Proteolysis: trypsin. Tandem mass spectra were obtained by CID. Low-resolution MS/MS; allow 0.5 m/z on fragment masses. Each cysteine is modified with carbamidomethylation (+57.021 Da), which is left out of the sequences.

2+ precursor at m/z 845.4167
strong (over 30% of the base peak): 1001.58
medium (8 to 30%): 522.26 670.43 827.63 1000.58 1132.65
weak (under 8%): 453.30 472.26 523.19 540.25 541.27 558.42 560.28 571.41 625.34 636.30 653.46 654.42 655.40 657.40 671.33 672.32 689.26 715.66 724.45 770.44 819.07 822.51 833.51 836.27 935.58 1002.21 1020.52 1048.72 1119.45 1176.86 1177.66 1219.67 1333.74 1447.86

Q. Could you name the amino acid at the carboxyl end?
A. Lysine (K)

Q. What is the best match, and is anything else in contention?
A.
1) EINNSMPAYVVDTTK[Label:13C(6)15N(2)] 99%

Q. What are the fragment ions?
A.
1001.58 → y9
1132.65 → y10
670.43 → y6
540.25 → b5-H2O
1219.67 → y11
689.26 → b6
653.46 → y6-NH3
571.41 → y5
833.51 → y7
453.30 → b4-H2O
472.26 → y4
724.45 → y13 2+
1119.45 → b10
1020.52 → b9

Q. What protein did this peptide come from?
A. Capsular polysaccharide biosynthesis protein CapO (capO, A0A0H3K6C8), residues 282 to 296.